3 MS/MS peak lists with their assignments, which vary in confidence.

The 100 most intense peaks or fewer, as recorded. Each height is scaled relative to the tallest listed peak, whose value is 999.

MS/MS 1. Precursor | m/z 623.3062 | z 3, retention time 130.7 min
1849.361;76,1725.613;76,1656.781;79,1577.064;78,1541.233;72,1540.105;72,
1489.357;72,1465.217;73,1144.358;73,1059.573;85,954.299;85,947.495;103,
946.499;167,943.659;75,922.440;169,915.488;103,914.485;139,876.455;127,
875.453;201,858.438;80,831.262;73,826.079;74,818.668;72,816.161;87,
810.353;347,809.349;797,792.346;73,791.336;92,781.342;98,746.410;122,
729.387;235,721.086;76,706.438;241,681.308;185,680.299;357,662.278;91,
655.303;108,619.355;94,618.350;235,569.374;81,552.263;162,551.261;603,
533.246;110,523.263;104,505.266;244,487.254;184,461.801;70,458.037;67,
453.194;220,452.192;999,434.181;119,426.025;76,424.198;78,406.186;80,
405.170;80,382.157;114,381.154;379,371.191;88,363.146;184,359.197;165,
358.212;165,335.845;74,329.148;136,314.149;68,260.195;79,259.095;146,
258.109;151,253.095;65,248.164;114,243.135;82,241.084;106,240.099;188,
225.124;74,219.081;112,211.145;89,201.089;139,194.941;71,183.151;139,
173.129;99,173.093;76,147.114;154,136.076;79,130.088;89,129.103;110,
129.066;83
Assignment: (fo)-HSQAVEELAEQLEQTK
Conf.: 85%
Precursor mass error: +0.4 ppm | Bonds covered: 13 of 15 | Protein: Myosin-9 (MYH9, P35579)
Identified fragments:
129.103 → y1-H2O
130.088 → y1-NH3
147.114 → y1
173.093 → int AE-CO
201.089 → int AE
225.124 → int EL-H2O
240.099 → int EQ-H2O
241.084 → int EE-H2O
243.135 → int EL
248.164 → y2
253.095 → b2
258.109 → int EQ
259.095 → int EE
329.148 → int AEQ
358.212 → y3-H2O
359.197 → y3-NH3
363.146 → b3-H2O
381.154 → b3
382.157 → b3 iso1
424.198 → a4
434.181 → b4-H2O
452.192 → b4
453.194 → b4 iso1
487.254 → y4-H2O
505.266 → y4
523.263 → a5
533.246 → b5-H2O
551.261 → b5
552.263 → b5 iso1
618.350 → y5
619.355 → y5 iso1
680.299 → b6
681.308 → b6 iso1
729.387 → y6-NH3
746.410 → y6
791.336 → b7-H2O
792.346 → b7-H2O iso1
809.349 → b7
810.353 → b7 iso1
875.453 → y7
876.455 → y7 iso1
922.440 → b8
946.499 → y8
947.495 → y8 iso1
1059.573 → y9

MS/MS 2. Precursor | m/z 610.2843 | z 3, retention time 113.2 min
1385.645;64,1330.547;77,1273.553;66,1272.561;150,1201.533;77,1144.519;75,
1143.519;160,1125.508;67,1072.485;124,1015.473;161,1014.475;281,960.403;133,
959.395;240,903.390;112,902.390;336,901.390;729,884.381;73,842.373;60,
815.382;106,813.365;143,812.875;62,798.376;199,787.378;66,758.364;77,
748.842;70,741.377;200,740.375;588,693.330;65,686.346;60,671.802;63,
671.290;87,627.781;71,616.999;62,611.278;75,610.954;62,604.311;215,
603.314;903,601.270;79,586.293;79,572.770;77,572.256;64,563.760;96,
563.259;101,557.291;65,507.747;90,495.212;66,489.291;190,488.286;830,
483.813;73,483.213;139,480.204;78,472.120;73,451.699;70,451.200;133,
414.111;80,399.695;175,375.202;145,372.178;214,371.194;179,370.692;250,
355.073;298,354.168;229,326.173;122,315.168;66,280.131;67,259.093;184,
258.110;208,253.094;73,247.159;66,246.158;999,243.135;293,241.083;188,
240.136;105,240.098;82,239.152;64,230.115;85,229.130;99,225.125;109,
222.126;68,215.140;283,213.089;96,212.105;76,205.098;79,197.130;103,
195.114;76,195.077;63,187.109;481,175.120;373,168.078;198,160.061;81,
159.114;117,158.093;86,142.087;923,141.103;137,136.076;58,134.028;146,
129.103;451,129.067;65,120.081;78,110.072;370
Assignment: K(cm)QELEEIC(cm)HDLEAR
Conf.: 60%
Identified fragments:
110.072 → immonium H
158.093 → y1-NH3
159.114 → a1
175.120 → y1
215.140 → int EL-CO
225.125 → int EL-H2O
229.130 → y2-NH3
230.115 → int QE-CO
240.098 → int QE-H2O
241.083 → int EE-H2O
243.135 → int EL
246.158 → y2
247.159 → y2 iso1
253.094 → int HD
258.110 → int QE
259.093 → int EE
315.168 → b2
354.168 → int ELE-H2O
370.692 → y6++
371.194 → int QEL
372.178 → int ELE
375.202 → y3
414.111 → int C(cm)HD
451.200 → y7++
451.699 → y7++ iso1
488.286 → y4
489.291 → y4 iso1
557.291 → b4
563.259 → y9-H2O++
563.760 → y9-H2O++ iso1
586.293 → y5-NH3
603.314 → y5
604.311 → y5 iso1
627.781 → y10-H2O++
671.290 → b10++
686.346 → b5
693.330 → y11++
740.375 → y6
741.377 → y6 iso1
748.842 → y12-H2O++
812.875 → y13-H2O++
813.365 → y13-NH3++
815.382 → b6
901.390 → y7
902.390 → y7 iso1
903.390 → y7 iso2
1014.475 → y8
1015.473 → y8 iso1
1125.508 → y9-H2O
1143.519 → y9
1144.519 → y9 iso1
1272.561 → y10
1385.645 → y11

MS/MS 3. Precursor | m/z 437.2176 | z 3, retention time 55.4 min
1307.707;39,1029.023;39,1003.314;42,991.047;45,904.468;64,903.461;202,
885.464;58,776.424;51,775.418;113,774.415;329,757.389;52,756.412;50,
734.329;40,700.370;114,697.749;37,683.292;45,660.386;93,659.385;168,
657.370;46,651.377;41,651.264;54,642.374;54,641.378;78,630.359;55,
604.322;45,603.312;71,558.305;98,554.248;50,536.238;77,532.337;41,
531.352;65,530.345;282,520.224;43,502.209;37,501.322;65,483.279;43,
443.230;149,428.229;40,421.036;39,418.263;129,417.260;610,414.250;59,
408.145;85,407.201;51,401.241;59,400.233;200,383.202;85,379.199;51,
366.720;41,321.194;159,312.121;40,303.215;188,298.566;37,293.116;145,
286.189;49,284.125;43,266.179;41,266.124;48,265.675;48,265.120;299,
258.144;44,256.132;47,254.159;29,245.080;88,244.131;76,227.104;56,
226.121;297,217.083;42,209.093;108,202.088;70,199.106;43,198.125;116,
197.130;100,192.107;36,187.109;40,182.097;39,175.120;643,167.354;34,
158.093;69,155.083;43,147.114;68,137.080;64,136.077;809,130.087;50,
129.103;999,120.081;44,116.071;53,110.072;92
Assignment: (fo)-SKYEDEINKR
Conf.: 90%
Precursor mass error: -0.0 ppm | Bonds covered: 8 of 9 | Protein: Keratin, type II cytoskeletal 1b (KRT77, Q7Z794)
Identified fragments:
136.077 → immonium Y
137.080 → immonium Y iso1
158.093 → y1-NH3
175.120 → y1
217.083 → int ED-CO
226.121 → b2-H2O
227.104 → b2-NH3
244.131 → b2
245.080 → int ED
265.120 → int YE-CO
265.675 → y4++
266.124 → int YE-CO iso1
286.189 → y2-NH3
293.116 → int YE
303.215 → y2
321.194 → y5-H2O++
379.199 → a3
400.233 → y3-NH3
407.201 → b3
408.145 → int YED
417.260 → y3
418.263 → y3 iso1
443.230 → y7-H2O++
530.345 → y4
531.352 → y4 iso1
536.238 → b4
641.378 → y5-H2O
651.264 → b5
659.385 → y5
660.386 → y5 iso1
756.412 → y6-H2O
757.389 → y6-NH3
774.415 → y6
775.418 → y6 iso1
776.424 → y6 iso2
903.461 → y7
904.468 → y7 iso1

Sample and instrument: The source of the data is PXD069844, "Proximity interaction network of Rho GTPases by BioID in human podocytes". Organism of origin: Homo sapiens. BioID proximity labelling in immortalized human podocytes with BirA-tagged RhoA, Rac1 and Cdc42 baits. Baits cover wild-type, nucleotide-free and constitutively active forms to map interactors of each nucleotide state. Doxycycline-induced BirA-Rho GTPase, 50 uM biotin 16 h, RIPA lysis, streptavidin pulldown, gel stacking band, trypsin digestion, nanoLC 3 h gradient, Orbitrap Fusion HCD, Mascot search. Protein digestion was performed with trypsin. The instrument was Orbitrap Fusion.